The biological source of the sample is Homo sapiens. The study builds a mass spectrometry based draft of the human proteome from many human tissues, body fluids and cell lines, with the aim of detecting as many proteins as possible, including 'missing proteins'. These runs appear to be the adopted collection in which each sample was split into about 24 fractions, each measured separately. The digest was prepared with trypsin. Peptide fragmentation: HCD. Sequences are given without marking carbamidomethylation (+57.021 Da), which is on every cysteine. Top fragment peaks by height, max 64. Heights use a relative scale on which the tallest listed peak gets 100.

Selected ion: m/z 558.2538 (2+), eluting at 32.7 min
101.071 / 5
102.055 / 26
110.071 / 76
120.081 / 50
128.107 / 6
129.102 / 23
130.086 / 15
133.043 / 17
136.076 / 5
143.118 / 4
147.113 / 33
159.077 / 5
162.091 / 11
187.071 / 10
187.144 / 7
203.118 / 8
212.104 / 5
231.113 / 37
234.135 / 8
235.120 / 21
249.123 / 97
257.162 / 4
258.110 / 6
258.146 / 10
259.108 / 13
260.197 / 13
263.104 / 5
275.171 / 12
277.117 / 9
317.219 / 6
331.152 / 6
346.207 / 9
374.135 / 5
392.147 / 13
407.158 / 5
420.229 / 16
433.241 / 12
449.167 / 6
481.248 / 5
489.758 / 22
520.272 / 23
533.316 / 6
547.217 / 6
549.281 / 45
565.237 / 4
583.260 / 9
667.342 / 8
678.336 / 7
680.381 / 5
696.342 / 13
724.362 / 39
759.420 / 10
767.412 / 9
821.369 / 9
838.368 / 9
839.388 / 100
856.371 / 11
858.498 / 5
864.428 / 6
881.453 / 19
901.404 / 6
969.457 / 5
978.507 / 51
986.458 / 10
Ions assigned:
839.388: y8
249.123: a2
120.081: F immonium
724.362: y7
147.113: y1
102.055: a1
129.102: y1-H2O
520.272: y5
130.086: y1-NH3
259.108: b2-H2O
392.147: b3
433.241: y4
275.171: y2
986.458: y9
258.146: y2-NH3
346.207: y3
277.117: b2
667.342: y6
449.167: b4
159.077: internal-SA
374.135: b3-H2O
407.158: internal-DGFS
263.104: internal-FD
101.071: Q immonium
257.162: y2-H2O
Top candidate: [Acetyl]-SFDGFSSAQK
Reliability: 99%
PTMs: acetylation on the N-terminus | Calculated mass: 1114.4931 Da | Bonds covered: 9 of 9 | Taxon: Homo sapiens | Precursor neutral mass: 1114.493 Da